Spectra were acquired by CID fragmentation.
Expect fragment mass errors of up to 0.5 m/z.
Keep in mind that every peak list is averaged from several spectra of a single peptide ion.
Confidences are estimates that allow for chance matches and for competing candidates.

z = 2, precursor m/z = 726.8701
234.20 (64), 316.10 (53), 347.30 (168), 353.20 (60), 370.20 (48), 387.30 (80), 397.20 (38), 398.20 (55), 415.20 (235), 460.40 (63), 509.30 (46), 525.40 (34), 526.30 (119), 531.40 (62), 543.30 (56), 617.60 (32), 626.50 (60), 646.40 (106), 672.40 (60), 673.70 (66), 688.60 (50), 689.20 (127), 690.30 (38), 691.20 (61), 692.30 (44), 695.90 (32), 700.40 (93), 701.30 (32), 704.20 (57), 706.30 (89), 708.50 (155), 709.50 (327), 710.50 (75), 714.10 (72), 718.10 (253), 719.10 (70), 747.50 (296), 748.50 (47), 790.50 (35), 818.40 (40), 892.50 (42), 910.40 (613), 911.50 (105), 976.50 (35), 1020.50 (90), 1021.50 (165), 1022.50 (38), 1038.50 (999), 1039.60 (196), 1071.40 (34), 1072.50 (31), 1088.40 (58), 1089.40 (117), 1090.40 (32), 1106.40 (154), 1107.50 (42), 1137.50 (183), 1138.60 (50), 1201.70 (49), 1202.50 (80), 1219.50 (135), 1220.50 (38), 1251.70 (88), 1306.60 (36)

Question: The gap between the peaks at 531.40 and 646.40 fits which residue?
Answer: The residue matching the gap of 115.00 is aspartate (D), residue mass 115.03.

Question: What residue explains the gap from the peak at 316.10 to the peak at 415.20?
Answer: Peak-to-peak difference 99.10; matches valine (V), residue mass 99.07.

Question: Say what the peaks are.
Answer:
y2 234.20
b3 316.10
y3 347.30
a4 387.30
b4-H2O 397.20
b4-NH3 398.20
b4 415.20
y4 460.40
b5-H2O 525.40
b5-NH3 526.30
y5 531.40
b5 543.30
y11++ 626.50
y6 646.40
b6-NH3 689.20
b6-NH3 13C 690.30
b6 706.30
prec-H2O++ 718.10
y7 747.50
y7 13C 748.50
y8-H2O 892.50
y8 910.40
y8 13C 911.50
b9-NH3 976.50
y9-H2O 1020.50
y9-NH3 1021.50
y9-NH3 13C 1022.50
y9 1038.50
y9 13C 1039.60
b10-H2O 1088.40
b10-NH3 1089.40
b10-NH3 13C 1090.40
b10 1106.40
b10 13C 1107.50
y10 1137.50
y10 13C 1138.60
b11-H2O 1201.70
b11-NH3 1202.50
b11 1219.50
b11 13C 1220.50
y11 1251.70
b12 1306.60

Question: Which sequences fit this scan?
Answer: SNNVQYTDAIISK
Assignment confidence: 0.99

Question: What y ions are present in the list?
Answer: y2, y3, y4, y5, y6, y7, y8, y9, y10 and y11.